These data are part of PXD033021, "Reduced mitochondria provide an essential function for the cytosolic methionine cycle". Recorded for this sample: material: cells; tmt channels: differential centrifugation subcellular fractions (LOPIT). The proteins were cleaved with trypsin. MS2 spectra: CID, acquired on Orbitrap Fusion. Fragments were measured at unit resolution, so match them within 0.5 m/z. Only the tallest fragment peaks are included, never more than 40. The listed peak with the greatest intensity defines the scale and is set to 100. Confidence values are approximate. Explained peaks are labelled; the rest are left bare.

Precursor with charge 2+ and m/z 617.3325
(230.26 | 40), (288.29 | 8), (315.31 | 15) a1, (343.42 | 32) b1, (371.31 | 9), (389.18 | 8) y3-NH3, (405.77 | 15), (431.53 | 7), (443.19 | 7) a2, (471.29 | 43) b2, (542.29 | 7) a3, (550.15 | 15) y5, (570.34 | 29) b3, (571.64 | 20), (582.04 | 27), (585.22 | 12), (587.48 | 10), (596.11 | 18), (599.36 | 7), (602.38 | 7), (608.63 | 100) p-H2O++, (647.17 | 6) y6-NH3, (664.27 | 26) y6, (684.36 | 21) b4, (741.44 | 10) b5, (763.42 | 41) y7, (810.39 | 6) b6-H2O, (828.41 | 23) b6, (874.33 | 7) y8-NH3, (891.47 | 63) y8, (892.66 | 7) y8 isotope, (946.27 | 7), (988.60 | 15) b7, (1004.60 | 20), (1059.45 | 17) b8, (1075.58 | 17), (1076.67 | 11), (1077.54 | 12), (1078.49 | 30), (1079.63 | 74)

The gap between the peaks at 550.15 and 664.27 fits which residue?
The peaks are 114.12 apart, matching asparagine (N) with residue mass 114.04.

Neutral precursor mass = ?
1232.650 Da; that is (m/z − 1.00728) times 2.

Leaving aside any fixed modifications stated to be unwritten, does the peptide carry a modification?
Yes. Modification list: a TMT 6/10/11-plex tag on the N-terminus and carbamidomethylation on C7.

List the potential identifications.
#1 [TMT6plex]-LQVNGSC[Carbamidomethyl]AR | 0.99

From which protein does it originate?
40S ribosomal protein S25 (PAPYR_1812, A0ABQ8UUD8), residues 64 to 72.